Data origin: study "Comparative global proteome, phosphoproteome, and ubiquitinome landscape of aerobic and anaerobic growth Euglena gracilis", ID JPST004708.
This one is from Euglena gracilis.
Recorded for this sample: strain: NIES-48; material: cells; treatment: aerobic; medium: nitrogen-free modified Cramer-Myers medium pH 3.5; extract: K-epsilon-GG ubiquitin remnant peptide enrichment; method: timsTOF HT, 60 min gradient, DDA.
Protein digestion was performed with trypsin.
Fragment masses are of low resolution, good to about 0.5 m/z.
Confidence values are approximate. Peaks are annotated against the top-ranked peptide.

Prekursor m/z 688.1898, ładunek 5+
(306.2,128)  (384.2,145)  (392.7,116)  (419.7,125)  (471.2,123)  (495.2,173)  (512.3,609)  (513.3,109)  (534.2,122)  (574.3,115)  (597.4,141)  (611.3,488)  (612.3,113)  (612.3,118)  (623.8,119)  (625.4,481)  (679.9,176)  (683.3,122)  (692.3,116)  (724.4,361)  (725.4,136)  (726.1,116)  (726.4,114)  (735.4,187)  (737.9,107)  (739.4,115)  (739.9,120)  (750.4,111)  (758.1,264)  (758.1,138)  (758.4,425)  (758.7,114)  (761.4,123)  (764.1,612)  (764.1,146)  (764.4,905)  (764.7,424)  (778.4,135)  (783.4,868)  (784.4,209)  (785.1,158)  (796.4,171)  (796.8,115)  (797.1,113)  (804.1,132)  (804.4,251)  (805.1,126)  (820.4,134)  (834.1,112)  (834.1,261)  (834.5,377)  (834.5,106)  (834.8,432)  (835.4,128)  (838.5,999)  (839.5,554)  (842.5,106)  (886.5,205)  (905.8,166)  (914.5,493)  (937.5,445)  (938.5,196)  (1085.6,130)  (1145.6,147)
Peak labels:
y5: 611.3
y5²⁺: 306.2
y6 +L: 724.4
y7 +N: 838.5
y7²⁺: 419.7
y8 +V: 937.5
y10²⁺ +PL: 574.3
y22³⁺: 804.4
b6: 625.4
b8 +TG: 783.4
b9 +M: 914.5
b22²⁺: 1145.6
b22³⁺: 764.4
b24³⁺ +PL: 834.5
y7-H2O: 820.4
a6: 597.4
a9: 886.5
b5-NH3 or y4-NH3: 495.2
y4 or b5: 512.3
y5 M+1: 612.3
y6 M+1: 725.4
b8 M+1: 784.4
y7 M+1: 839.5
y8 M+1: 938.5
Leading candidate: NGRLALTGMLGLEVQRHVTGVSPLVNLVEHVK
ID confidence: very likely, 90%
Modifications: none
Formula: C151H258N46O43S
Calculated mass: 3435.9137 Da
Mass error: -0.3 ppm
Bonds covered: 9 of 31